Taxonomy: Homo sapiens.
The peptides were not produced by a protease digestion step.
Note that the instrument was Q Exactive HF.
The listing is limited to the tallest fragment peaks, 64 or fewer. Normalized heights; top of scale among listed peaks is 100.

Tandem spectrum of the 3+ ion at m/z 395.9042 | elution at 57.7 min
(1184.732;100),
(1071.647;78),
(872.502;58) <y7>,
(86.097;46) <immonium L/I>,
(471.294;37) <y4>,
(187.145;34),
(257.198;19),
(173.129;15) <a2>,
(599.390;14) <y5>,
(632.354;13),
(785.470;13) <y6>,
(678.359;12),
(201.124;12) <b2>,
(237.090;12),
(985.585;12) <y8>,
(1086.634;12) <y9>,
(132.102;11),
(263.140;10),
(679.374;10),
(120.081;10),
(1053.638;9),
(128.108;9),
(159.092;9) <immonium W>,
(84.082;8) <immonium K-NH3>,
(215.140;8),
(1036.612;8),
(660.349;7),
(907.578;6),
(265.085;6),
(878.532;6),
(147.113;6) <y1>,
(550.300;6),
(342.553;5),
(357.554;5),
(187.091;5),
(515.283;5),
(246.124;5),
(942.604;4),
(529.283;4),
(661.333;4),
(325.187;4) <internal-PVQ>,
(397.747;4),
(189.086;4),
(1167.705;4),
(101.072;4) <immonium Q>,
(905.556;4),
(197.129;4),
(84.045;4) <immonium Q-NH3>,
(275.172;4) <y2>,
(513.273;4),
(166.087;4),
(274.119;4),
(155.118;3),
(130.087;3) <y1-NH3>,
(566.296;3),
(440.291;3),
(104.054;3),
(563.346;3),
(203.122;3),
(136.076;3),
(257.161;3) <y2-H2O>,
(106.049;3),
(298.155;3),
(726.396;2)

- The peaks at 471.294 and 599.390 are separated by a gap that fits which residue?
  A difference of 128.096 is observed; it matches lysine (K), residue mass 128.095.

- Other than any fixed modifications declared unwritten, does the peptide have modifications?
  Nope.

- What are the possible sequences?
  VTLSWKPVQK (prob. 0.99)

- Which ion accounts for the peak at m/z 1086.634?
  The ion y9 accounts for m/z 1086.634: the last 9 residues (TLSWKPVQK), charge 1+.

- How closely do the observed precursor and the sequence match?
  Calc. m/z 395.9045, error -0.8 ppm.

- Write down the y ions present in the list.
  y1, y2, y4, y5, y6, y7, y8 and y9.

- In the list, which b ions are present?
  b2.